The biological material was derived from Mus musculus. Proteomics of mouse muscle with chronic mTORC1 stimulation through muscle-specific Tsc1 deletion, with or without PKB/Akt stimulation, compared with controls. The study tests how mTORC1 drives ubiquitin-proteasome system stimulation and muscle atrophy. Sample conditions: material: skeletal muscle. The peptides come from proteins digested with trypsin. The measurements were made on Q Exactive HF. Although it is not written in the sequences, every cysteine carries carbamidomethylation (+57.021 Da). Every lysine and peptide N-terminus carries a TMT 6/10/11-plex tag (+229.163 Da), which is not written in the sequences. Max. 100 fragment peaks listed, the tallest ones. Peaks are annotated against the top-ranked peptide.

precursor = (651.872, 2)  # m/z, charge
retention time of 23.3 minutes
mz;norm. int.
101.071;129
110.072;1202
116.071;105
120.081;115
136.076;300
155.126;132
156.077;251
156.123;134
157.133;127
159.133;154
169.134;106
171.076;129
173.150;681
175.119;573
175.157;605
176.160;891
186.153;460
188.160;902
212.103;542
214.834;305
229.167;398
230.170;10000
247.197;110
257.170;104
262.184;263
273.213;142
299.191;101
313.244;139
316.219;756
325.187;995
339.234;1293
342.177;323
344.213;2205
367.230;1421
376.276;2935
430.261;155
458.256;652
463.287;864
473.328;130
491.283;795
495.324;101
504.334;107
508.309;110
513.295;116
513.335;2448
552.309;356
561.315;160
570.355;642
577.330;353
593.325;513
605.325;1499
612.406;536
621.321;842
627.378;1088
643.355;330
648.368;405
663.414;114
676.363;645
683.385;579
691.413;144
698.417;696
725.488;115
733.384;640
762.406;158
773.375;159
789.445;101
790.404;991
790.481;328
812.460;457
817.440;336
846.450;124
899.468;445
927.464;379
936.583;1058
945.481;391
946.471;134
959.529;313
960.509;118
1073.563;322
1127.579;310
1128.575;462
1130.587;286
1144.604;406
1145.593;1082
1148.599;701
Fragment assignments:
m/z 376.276: y1
m/z 513.335: y2
m/z 570.355: y3
m/z 627.378: y4
m/z 698.417: y5
m/z 812.460: y6
m/z 959.529: y7
m/z 344.213: b1
m/z 491.283: b2
m/z 605.325: b3
m/z 676.363: b4
m/z 733.384: b5
m/z 790.404: b6
m/z 927.464: b7
m/z 495.324: y2-18
m/z 773.375: b6-17
m/z 316.219: a1
m/z 463.287: a2
m/z 577.330: a3
m/z 648.368: a4
m/z 762.406: a6
m/z 899.468: a7
m/z 643.355: p-17^2
m/z 110.072: H immonium
m/z 120.081: F immonium
m/z 230.170: tag ion
Match: NFNAGGHK, 99%
Modified residues: only the fixed ones
Bond coverage: 7 of 7
Taxon: Mus musculus
Measured neutral mass: 1301.729 Da